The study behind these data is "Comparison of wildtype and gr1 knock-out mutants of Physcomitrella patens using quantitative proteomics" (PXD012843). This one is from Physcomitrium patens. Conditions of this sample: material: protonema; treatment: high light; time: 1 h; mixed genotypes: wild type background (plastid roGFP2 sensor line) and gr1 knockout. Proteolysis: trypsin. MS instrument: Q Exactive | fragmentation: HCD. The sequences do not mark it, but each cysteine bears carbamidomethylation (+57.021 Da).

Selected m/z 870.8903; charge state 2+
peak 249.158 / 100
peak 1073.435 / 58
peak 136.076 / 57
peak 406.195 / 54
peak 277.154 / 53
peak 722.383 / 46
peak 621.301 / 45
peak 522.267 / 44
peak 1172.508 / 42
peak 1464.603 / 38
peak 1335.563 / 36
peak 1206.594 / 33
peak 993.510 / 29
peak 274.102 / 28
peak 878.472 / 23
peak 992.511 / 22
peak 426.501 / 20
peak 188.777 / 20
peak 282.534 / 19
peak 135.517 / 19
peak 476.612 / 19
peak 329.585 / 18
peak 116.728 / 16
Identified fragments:
621.301 y5
1073.435 y8 +ECY
1172.508 y9 +V
1335.563 y10 +Y
1464.603 y11 +E
277.154 b2 +YL
406.195 b3 +E
249.158 a2
136.076 Imm-Y
Suggested sequence: YLEYVECYPEGYR
Estimated probability: 90%
Runners-up: nothing close
Formula: C80H109N17O25S
Precursor mass error: +9.1 ppm